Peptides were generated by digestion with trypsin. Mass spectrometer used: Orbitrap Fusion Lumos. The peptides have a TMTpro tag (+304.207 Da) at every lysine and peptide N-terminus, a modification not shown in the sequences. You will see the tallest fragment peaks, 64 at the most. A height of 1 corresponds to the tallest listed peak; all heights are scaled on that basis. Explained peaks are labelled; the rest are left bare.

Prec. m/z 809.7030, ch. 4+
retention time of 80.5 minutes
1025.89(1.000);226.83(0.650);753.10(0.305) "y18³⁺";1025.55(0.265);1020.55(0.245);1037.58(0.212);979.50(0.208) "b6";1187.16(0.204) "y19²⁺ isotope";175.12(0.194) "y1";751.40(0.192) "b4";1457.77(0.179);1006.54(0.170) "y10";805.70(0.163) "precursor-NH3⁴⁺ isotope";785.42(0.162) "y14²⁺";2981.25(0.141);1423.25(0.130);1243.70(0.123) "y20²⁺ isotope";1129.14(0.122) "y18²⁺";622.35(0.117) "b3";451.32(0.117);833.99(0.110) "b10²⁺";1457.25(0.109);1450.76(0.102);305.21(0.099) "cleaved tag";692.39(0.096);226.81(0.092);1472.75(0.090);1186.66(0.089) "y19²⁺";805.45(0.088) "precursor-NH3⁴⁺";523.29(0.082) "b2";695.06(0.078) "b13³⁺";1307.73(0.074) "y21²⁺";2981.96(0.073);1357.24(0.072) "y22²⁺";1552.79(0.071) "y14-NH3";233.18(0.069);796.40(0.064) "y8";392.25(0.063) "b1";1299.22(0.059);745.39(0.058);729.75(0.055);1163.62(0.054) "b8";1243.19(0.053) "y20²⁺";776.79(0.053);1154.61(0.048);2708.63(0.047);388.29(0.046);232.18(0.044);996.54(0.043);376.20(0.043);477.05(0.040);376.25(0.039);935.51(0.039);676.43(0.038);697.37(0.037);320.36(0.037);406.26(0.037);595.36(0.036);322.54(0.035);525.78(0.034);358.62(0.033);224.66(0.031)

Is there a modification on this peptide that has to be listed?
No modification to report.

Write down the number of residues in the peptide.
The peptide has 24 residues.

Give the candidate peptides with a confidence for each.
SMVELDALAKPYRFPLAGVHGAER
ID confidence: firm

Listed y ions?
y1, y8, y10, y14, y18, y19, y20, y21 and y22.

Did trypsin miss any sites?
Count: 1. Location: after R13.